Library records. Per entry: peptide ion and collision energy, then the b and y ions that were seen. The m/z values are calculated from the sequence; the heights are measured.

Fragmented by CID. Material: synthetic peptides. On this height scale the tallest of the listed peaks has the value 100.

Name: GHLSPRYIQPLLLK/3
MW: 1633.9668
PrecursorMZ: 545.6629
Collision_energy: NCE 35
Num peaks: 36
187.144 1 y3 2+
195.088 48 b2
198.106 1 b4 2+
246.632 1 b5 2+
260.197 8 y2
292.213 1 y5 2+
308.172 30 b3
324.682 5 b6 2+
373.281 4 y3
395.204 6 b4
406.214 2 b7 2+
412.784 1 y7 2+
462.756 4 b8 2+
486.365 1 y4
492.257 1 b5
494.315 1 y8 2+
526.785 59 b9 2+
572.366 1 y9 2+
575.312 12 b10 2+
583.418 15 y5
620.892 22 y10 2+
631.854 23 b11 2+
648.358 2 b6
664.408 100 y11 2+
688.396 31 b12 2+
744.938 12 b13 2+
789.480 1 y13 2+
811.421 1 b7
824.560 1 y7
924.505 2 b8
987.624 2 y8
1052.564 6 b9
1143.725 1 y9
1240.778 1 y10
1262.700 1 b11
1375.784 1 b12

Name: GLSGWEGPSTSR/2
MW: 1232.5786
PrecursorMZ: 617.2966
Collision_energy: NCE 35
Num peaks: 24
175.119 1 y1
258.145 4 b3
262.151 7 y2
315.166 2 b4
363.199 6 y3
367.177 1 y7 2+
450.231 2 y4
460.217 9 y8 2+
488.728 4 y9 2+
501.246 25 b5
532.244 50 y10 2+
547.283 29 y5
588.786 6 y11 2+
604.305 100 y6
630.288 20 b6
687.310 12 b7
733.348 68 y7
784.362 3 b8
871.394 5 b9
919.427 13 y8
972.442 6 b10
976.448 14 y9
1059.474 3 b11
1063.480 10 y10

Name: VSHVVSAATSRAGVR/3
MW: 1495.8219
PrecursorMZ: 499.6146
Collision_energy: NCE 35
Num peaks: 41
166.108 1 y3 2+
175.119 1 y1
187.108 1 b2
212.121 1 b4 2+
274.187 1 y2
279.677 1 y5 2+
305.171 1 b6 2+
324.167 10 b3
331.209 1 y3
340.690 1 b7 2+
373.717 1 y7 2+
376.208 1 b8 2+
402.246 1 y4
409.236 1 y8 2+
423.235 9 b4
426.732 1 b9 2+
444.754 4 y9 2+
470.248 3 b10 2+
488.270 14 y10 2+
522.303 3 b5
537.804 100 y11 2+
548.299 1 b11 2+
558.347 1 y5
583.817 1 b12 2+
587.339 52 y12 2+
609.336 1 b6
612.328 1 b13 2+
645.379 1 y6
655.868 10 y13 2+
661.862 2 b14 2+
680.373 1 b7
699.384 3 y14 2+
746.427 1 y7
751.410 1 b8
817.464 1 y8
852.457 1 b9
888.501 1 y9
939.489 1 b10
975.533 1 y10
1074.601 1 y11
1223.649 1 b13